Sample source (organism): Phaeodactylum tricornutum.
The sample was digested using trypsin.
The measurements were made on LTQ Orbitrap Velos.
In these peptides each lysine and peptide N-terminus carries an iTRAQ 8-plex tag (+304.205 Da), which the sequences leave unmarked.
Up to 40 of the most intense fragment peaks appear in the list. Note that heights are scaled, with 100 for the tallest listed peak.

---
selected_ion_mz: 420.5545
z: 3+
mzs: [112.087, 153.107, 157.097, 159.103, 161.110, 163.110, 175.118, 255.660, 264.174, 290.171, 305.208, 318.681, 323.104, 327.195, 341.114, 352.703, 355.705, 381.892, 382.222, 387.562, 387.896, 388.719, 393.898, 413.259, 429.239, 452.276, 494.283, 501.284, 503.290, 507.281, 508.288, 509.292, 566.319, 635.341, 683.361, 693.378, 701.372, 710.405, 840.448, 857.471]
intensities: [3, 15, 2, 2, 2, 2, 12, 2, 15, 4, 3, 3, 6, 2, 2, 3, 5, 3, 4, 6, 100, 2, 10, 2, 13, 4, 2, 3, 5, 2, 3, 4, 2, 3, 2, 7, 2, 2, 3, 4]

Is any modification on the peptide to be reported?
Modified: yes (phosphorylation on S4).

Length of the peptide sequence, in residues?
It has 8 residues.

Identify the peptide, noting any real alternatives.
1) FGGS(+79.97)PVRR, 99%

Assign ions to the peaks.
Imm-R-NH3	112.087
y1	175.118
y4-NH3^2+	255.660
y4^2+	264.174
y6-H3PO4^2+	327.195
y7-H3PO4^2+	355.705
prec-H3PO4^3+	387.896
y3-NH3	413.259
b1	452.276
b7-H3PO4^2+	494.283
b3	566.319
b4-H3PO4	635.341
y7-H3PO4	710.405